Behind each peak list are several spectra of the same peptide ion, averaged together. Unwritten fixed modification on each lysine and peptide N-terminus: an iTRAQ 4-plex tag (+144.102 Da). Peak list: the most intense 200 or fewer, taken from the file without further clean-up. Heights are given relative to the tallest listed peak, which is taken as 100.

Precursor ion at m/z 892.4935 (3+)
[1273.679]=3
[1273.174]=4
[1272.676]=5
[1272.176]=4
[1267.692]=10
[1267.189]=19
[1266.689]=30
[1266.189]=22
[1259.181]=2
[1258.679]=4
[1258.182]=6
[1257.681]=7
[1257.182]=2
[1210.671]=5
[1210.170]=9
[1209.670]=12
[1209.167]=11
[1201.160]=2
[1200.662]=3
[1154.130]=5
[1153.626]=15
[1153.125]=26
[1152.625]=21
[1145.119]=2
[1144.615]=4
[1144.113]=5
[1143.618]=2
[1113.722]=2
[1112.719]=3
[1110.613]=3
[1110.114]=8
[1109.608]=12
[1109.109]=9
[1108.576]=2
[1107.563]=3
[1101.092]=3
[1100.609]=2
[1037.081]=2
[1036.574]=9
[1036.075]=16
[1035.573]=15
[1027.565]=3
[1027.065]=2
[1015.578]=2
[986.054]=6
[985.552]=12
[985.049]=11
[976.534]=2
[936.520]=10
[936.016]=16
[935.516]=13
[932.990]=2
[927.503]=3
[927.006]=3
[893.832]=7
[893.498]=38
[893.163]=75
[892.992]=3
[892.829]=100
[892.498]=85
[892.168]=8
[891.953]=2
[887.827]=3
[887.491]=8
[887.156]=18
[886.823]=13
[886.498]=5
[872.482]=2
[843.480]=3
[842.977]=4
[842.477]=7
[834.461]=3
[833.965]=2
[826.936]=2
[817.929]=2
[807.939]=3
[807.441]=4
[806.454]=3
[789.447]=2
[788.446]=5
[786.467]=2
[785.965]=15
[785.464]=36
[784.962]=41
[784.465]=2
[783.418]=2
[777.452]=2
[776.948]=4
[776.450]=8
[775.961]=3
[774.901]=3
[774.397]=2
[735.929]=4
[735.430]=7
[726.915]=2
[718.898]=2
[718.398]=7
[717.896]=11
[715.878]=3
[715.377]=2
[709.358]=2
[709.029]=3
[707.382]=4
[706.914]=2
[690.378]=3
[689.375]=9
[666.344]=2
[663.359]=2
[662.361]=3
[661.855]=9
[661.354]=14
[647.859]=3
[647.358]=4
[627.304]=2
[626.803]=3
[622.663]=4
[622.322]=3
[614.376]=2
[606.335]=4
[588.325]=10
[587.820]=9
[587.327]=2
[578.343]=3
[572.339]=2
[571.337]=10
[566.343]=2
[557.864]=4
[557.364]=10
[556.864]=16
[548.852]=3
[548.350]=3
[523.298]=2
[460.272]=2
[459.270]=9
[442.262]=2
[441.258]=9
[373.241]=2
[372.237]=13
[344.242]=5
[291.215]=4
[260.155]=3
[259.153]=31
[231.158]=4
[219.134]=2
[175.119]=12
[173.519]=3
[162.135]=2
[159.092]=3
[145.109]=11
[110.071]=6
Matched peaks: 175.119 is y1, 571.337 is y4, 1112.719 is y7, 556.864 is y7++, 614.376 is y8++, 706.914 is y10++, 735.430 is y11++, 784.962 is y12++, 842.477 is y13++, 935.516 is y14++, 985.049 is y15++, 1035.573 is y16++, 1109.109 is y17++, 1152.625 is y18++, 1209.167 is y19++, 259.153 is b1, 372.237 is b2, 459.270 is b3, 606.335 is b4, 707.382 is b5, 806.454 is b6, 1107.563 is b8, 548.350 is y7-NH3++, 726.915 is y11-NH3++, 775.961 is y12-H2O++, 776.450 is y12-NH3++, 833.965 is y13-NH3++, 927.006 is y14-NH3++, 976.534 is y15-NH3++, 1027.065 is y16-NH3++, 1143.618 is y18-H2O++, 1144.113 is y18-NH3++, 1200.662 is y19-NH3++, 441.258 is b3-H2O, 588.325 is b4-H2O, 689.375 is b5-H2O, 788.446 is b6-H2O, 231.158 is a1, 344.242 is a2, 578.343 is a4, 886.498 is precursor-H2O+++, 886.823 is precursor-NH3+++, 892.498 is precursor+++, 159.092 is immonium W, 145.109 is cleaved tag, 260.155 is b1 isotope, 373.241 is b2 isotope, 442.262 is b3-H2O isotope, 460.272 is b3 isotope, 548.852 is y7-NH3++ isotope, 557.364 is y7++ isotope, 557.864 is y7++ 2nd isotope, 572.339 is y4 isotope, 690.378 is b5-H2O isotope, 735.929 is y11++ isotope, 776.948 is y12-NH3++ isotope, 777.452 is y12-NH3++ 2nd isotope, 785.464 is y12++ isotope, 785.965 is y12++ 2nd isotope, 786.467 is y12++ 3rd isotope, 789.447 is b6-H2O isotope, 834.461 is y13-NH3++ isotope, 842.977 is y13++ isotope, 843.480 is y13++ 2nd isotope, 887.156 is precursor-NH3+++ isotope, 887.491 is precursor-NH3+++ 2nd isotope, 887.827 is precursor-NH3+++ 3rd isotope, 892.829 is precursor+++ isotope, 893.163 is precursor+++ 2nd isotope, 893.498 is precursor+++ 3rd isotope, 927.503 is y14-NH3++ isotope, 936.016 is y14++ isotope, 936.520 is y14++ 2nd isotope, 985.552 is y15++ isotope, 986.054 is y15++ 2nd isotope, 1027.565 is y16-NH3++ isotope, 1036.075 is y16++ isotope, 1036.574 is y16++ 2nd isotope, 1037.081 is y16++ 3rd isotope, 1108.576 is b8 isotope, 1109.608 is y17++ isotope, 1110.114 is y17++ 2nd isotope, 1110.613 is y17++ 3rd isotope, 1113.722 is y7 isotope, 1144.615 is y18-NH3++ isotope, 1145.119 is y18-NH3++ 2nd isotope, 1153.125 is y18++ isotope, 1153.626 is y18++ 2nd isotope, 1154.130 is y18++ 3rd isotope, 1201.160 is y19-NH3++ isotope, 1209.670 is y19++ isotope, 1210.170 is y19++ 2nd isotope, 1210.671 is y19++ 3rd isotope
Proposed peptide: NISFTVWDVGGQDKIRPLWR
Confidence: near certain, 99%
Other contenders: none found
Formula: C118[13C]6H191N33[15N]2O31
Calculated monoisotopic mass: 2674.4587 Da
Bonds covered: 14 of 19
Species: Plasmodium falciparum
Stretches of unproven order: G11-Q12, K14-R16, P17-W19

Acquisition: The sample material stems from Plasmodium falciparum. MS/MS fragmentation: HCD.